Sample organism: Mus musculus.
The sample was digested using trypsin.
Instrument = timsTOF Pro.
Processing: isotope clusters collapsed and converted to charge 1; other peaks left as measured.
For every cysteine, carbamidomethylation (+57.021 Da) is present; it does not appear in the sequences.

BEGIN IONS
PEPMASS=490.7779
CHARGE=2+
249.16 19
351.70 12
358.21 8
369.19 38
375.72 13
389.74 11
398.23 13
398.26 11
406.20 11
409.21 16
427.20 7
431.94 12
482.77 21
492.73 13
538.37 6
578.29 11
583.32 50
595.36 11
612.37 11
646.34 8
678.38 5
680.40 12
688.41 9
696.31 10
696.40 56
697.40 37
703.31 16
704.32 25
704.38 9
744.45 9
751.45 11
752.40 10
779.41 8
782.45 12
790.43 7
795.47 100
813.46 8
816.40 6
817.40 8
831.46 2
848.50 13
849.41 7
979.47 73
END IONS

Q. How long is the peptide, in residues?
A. A total of 8 residues.

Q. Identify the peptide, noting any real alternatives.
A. GQVLK(hib)HVN [highly likely]

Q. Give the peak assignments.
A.
mz,ion
369.19,y3+
583.32,y4+
612.37,b5+
696.40,y5+
795.47,y6+
848.50,b7+